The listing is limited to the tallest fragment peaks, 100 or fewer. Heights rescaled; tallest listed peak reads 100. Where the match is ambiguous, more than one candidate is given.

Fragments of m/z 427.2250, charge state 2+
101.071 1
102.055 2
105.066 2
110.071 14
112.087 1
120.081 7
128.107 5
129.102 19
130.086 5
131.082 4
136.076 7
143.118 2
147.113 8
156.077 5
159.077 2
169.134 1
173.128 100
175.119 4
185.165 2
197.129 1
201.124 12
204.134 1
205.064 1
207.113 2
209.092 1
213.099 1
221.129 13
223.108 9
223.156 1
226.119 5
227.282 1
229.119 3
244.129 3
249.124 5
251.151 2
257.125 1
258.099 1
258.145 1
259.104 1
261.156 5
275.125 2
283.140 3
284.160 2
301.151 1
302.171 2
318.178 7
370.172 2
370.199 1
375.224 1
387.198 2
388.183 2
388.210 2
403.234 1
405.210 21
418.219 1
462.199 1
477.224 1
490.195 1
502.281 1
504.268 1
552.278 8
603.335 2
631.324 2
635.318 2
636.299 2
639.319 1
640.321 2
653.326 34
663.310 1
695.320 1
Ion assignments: immonium F = 120.081, y_1-H2O = 129.102, y_1-NH3 = 130.086, y_1 = 147.113, a_2 = 173.128, b_2 = 201.124, TF-CO internal = 221.129, y_2-NH3 = 244.129, TF internal = 249.124, SGN internal = 259.104, y_2 = 261.156, b_3-H2O = 284.160, y_3-NH3 = 301.151, b_3 = 302.171, y_3 = 318.178, y_4-H2O = 387.198, y_4-NH3 = 388.183, y_4 = 405.210, precursor-H2O++ = 418.219, y_5 = 552.278, y_6-H2O = 635.318, y_6-NH3 = 636.299, y_6 = 653.326
ID: SITFSGNK, probability 0.99
Mods: none; Error: +1.5 ppm; Backbone bonds with an ion: 6 of 7; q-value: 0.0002; Cleavage: one end was not made by the enzyme

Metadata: Digest: trypsin. Fragmentation by HCD.